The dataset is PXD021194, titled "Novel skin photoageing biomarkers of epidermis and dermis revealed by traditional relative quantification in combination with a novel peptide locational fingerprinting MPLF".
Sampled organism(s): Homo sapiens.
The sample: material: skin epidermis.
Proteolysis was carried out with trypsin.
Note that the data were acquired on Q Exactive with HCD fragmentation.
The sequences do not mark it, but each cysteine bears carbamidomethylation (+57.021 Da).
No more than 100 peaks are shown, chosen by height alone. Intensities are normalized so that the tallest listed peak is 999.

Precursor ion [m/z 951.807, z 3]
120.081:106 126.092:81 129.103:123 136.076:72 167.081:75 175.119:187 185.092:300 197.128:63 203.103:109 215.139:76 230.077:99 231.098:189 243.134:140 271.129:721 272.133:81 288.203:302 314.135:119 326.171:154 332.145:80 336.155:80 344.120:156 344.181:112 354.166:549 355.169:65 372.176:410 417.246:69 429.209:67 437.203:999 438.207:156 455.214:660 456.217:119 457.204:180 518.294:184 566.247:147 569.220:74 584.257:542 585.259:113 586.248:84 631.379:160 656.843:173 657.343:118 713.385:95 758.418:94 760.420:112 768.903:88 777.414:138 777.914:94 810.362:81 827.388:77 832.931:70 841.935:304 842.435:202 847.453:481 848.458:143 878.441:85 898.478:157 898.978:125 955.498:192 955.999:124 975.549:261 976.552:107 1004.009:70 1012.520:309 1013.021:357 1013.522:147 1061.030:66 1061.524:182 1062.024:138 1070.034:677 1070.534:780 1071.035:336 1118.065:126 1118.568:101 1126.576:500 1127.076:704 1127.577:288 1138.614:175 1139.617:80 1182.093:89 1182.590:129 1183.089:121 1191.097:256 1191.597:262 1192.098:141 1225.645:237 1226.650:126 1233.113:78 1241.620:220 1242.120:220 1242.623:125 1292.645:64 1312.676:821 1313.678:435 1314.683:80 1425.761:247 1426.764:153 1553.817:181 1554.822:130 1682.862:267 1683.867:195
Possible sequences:
  (fo)-ELTTEIDNNIEQISSYKSEITELR, 0.90
Share of listed intensity explained: 88%; Bonds covered: 22 of 23; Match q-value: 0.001; Protein: Keratin, type I cytoskeletal 10 (KRT10, P13645); Taxon: Homo sapiens; Observed mass: 2852.399 Da
Interpreted peaks: 136.076 imm Y, 175.119 y1, 185.092 TT-18 internal, 197.128 LT-18 internal, 203.103 TT internal, 215.139 LT internal, 230.077 DN internal, 231.098 TE internal, 243.134 a2, 271.129 b2, 272.133 b2 M+1, 288.203 y2, 314.135 TTE-18 internal, 332.145 TTE internal, 344.120 DNN internal, 344.181 a3, 354.166 b3-18, 355.169 b3-18 M+1, 372.176 b3, 417.246 y3, 455.214 b4-18, 456.217 b4-18 M+1, 457.204 IDNN internal, 518.294 y4, 584.257 b5-18, 585.259 b5-18 M+1, 631.379 y5, 656.843 y11^2, 657.343 y11^2 M+1, 713.385 y12^2, 760.420 y6, 768.903 y13-17^2, 777.414 y13^2, 777.914 y13^2 M+1, 832.931 y14-18^2, 841.935 y14^2, 842.435 y14^2 M+1, 847.453 y7, 848.458 y7 M+1, 898.478 y15^2, 898.978 y15^2 M+1, 955.498 y16^2, 955.999 y16^2 M+1, 975.549 y8, 976.552 y8 M+1, 1004.009 y17-17^2, 1012.520 y17^2, 1013.021 y17^2 M+1, 1013.522 y17^2 M+2, 1061.030 y18-18^2, 1061.524 y18-17^2, 1062.024 y18-17^2 M+1, 1070.034 y18^2, 1070.534 y18^2 M+1, 1071.035 y18^2 M+2, 1118.065 y19-17^2, 1118.568 y19-17^2 M+1, 1126.576 y19^2, 1127.076 y19^2 M+1, 1127.577 y19^2 M+2, 1138.614 y9, 1139.617 y9 M+1, 1182.093 y20-18^2, 1182.590 y20-18^2 M+1, 1183.089 y20-18^2 M+2, 1191.097 y20^2, 1191.597 y20^2 M+1, 1192.098 y20^2 M+2, 1225.645 y10, 1226.650 y10 M+1, 1233.113 y21-17^2, 1241.620 y21^2, 1242.120 y21^2 M+1, 1242.623 y21^2 M+2, 1312.676 y11, 1313.678 y11 M+1, 1314.683 y11 M+2, 1425.761 y12, 1426.764 y12 M+1, 1553.817 y13, 1554.822 y13 M+1, 1682.862 y14, 1683.867 y14 M+1